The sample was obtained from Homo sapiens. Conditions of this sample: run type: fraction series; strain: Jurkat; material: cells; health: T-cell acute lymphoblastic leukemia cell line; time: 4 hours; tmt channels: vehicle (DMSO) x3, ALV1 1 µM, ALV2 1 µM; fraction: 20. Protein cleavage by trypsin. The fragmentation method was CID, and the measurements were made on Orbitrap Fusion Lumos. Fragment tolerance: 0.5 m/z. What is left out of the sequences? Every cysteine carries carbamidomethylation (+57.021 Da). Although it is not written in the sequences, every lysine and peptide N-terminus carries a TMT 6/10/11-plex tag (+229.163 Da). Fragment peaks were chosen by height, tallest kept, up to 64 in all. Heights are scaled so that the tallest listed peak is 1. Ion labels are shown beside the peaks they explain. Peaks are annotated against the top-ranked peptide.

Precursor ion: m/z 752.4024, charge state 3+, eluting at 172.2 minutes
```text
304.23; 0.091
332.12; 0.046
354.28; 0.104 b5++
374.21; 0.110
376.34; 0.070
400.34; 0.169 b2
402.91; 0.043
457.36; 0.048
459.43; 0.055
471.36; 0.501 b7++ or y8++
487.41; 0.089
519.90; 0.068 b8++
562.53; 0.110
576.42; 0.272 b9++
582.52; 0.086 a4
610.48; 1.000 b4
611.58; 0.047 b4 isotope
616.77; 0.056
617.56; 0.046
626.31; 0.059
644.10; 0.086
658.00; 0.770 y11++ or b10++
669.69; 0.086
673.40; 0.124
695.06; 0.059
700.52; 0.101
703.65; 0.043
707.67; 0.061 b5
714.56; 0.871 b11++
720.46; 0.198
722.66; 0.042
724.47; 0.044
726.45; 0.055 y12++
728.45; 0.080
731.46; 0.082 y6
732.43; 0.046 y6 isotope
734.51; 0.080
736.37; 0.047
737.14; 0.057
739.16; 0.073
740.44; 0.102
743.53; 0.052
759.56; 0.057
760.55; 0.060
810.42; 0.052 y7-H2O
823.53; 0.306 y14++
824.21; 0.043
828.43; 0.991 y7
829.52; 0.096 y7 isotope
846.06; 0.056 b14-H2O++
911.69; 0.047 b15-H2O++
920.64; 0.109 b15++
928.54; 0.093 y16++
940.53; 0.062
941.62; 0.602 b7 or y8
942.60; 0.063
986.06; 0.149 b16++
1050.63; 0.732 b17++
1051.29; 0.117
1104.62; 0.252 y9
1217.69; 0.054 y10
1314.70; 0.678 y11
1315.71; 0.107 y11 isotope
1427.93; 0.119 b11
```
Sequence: AVPIPPHPIYIPPSMMEH (99%)
Formula: C103[13C]4H164N23[15N]O25S2; Precursor error: +0.4 ppm; Matched intensity: 77%; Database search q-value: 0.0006; Source protein: U2 snRNP-associated SURP motif-containing protein (U2SURP, O15042); Location: 355-372; Species: Homo sapiens; Neutral mass: 2254.185 Da